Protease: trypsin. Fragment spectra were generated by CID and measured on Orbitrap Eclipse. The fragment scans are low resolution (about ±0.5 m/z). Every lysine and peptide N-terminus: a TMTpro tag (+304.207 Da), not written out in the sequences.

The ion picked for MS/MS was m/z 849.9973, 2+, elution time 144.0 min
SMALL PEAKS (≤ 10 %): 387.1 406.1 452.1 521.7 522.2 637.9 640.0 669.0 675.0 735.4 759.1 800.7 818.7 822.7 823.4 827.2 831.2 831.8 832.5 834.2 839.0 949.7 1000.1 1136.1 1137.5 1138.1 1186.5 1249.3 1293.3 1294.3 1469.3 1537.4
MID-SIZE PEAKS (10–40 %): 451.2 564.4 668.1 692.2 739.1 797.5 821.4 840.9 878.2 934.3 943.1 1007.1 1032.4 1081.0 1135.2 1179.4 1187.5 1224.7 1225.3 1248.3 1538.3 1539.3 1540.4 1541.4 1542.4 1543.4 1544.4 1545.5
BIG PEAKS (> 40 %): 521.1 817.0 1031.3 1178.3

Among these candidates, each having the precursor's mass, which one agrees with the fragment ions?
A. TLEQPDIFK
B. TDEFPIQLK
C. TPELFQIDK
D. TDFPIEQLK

Selected: D, TDFPIEQLK. Looking at matched b and y ions, we get 4 for A, 12 for B, 4 for C and 15 for D.

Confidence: near certain
Peak annotations: 406.1 b1, 451.2 y1, 452.1 y1 isotope, 521.1 b2, 564.4 y2, 640.0 a3, 668.1 b3, 669.0 b3 isotope, 692.2 y3, 821.4 y4, 840.9 parent-H2O++, 878.2 b5, 934.3 y5, 1007.1 b6, 1031.3 y6, 1032.4 y6 isotope, 1135.2 b7, 1136.1 b7 isotope, 1178.3 y7, 1179.4 y7 isotope, 1248.3 b8, 1249.3 b8 isotope